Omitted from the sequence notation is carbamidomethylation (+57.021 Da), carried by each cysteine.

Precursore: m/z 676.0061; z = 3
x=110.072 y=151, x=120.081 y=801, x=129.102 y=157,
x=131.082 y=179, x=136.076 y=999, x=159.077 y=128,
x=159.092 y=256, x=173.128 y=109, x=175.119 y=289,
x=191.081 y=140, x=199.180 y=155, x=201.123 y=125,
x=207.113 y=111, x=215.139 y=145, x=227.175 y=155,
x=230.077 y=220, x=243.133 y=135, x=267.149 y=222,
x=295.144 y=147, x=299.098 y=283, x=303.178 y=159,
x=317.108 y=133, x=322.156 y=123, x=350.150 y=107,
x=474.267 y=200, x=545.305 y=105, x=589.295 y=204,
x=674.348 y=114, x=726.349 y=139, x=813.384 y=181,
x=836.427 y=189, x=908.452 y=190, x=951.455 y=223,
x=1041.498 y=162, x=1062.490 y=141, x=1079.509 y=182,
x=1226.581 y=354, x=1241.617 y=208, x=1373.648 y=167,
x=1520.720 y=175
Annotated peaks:
ion	m/z
y1	175.119
y4	474.267
y5	589.295
y6	726.349
y7	813.384
y9	1041.498
y11	1241.617
b2	230.077
b3	317.108
y8-H2O	908.452
b3-H2O	299.098
Imm-H	110.072
Call: DNSILLESLDLSHN(+0.98)EIGR
Confidence: 0.65
Close rivals: DNSLLLESLDLSHN(+0.98)EIGR, 0.35
The I/L forms fit the peaks equally well.

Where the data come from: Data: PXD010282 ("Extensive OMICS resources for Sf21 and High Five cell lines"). Species listed for the study: Spodoptera frugiperda and Trichoplusia ni. Recorded for this sample: strain: Sf21; material: cells; extract: tryptic peptides, high pH reversed-phase prefractionated; method: MaxQuant Andromeda peak list, HCD FTMS. The proteins were cleaved with trypsin. Processing: isotope clusters collapsed and converted to charge 1; other peaks left as measured.